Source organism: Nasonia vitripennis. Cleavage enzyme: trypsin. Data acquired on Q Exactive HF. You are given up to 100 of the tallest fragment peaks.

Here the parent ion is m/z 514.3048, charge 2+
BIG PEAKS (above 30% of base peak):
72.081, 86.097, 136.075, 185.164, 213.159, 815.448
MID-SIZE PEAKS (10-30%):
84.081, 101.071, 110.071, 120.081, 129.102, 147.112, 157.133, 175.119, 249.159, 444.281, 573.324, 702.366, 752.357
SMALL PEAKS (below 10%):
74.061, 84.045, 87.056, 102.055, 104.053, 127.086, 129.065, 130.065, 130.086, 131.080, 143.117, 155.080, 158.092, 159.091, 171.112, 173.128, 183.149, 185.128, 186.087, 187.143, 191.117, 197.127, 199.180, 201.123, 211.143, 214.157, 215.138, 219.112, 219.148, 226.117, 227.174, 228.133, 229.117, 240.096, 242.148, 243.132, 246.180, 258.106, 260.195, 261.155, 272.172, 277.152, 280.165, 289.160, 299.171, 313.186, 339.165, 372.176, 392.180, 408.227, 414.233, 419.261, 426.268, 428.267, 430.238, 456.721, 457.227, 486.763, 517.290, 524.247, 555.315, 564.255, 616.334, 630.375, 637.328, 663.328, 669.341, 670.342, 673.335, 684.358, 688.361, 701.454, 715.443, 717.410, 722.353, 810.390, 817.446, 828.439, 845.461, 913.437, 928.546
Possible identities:
* VLLEEPTVK: secure
Mods: none
Monoisotopic mass: 1026.5961 Da
Error: -1.0 ppm
Matched intensity: 59%
Cleavages seen: 6 of 8
Protein match: NADH-cytochrome b5 reductase (100116753, A0A7M7GBZ2)
Species: Nasonia vitripennis
Observed mass: 1026.595 Da
What each peak is:
- 86.10: imm(L/I)
- 185.16: a2
- 815.45: y7
- 72.08: imm(V)
- 213.16: b2
- 129.10: y1-H2O
- 702.37: y6
- 444.28: y4
- 84.08: imm(K-NH3)
- 147.11: y1
- 573.32: y5
- 199.18: internal LL-CO
- 130.09: y1-NH3
- 84.05: imm(E-H2O)
- 215.14: internal LE-CO
- 201.12: internal TV
- 102.06: imm(E)
- 555.32: y5-H2O
- 243.13: internal LE
- 227.17: internal LL
- 408.23: y7++
- 173.13: internal TV-CO
- 684.36: y6-H2O
- 426.27: y4-H2O
- 74.06: imm(T)
- 246.18: y2
- 372.18: internal LEE